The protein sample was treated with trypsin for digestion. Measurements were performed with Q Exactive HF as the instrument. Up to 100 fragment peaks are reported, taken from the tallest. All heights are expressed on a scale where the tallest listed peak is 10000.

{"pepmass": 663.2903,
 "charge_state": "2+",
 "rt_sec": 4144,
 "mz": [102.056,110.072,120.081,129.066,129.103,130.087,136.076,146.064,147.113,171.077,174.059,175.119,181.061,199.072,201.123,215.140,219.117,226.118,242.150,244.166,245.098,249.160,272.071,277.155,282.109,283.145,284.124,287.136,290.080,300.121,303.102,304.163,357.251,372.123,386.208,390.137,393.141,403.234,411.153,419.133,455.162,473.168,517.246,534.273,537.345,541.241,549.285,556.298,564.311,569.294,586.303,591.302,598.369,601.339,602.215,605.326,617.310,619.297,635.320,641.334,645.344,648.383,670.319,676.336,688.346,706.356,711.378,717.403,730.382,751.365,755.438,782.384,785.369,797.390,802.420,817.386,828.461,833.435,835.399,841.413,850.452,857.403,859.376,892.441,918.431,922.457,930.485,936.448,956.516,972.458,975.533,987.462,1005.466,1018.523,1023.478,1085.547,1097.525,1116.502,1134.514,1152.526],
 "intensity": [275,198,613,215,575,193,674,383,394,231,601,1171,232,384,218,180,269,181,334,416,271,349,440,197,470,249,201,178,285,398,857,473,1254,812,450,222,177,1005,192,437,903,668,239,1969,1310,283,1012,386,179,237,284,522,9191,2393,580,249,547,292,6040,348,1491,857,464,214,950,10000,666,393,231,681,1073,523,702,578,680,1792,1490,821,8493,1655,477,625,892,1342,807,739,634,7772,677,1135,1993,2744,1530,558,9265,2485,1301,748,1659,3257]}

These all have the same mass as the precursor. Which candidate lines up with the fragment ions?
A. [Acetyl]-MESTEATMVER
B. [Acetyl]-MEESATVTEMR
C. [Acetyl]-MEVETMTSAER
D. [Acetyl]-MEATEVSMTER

Which one? A, [Acetyl]-MESTEATMVER. Counting the matched b and y ions gives 13 for A, 6 for B, 6 for C and 6 for D.

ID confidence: confident
Ions assigned: {"102.056": "imm E", "146.064": "a1", "174.059": "b1", "175.119": "y1", "287.136": "y2-NH3", "303.102": "b2", "304.163": "y2", "372.123": "b3-H2O", "386.208": "y3-NH3", "390.137": "b3", "403.234": "y3", "473.168": "b4-H2O", "517.246": "y4-NH3", "534.273": "y4", "602.215": "b5-H2O", "617.310": "y5-H2O", "635.320": "y5", "688.346": "y6-H2O", "706.356": "y6", "817.386": "y7-H2O", "835.399": "y7", "918.431": "y8-H2O", "936.448": "y8", "1005.466": "y9-H2O", "1023.478": "y9", "1134.514": "y10-H2O", "1152.526": "y10"}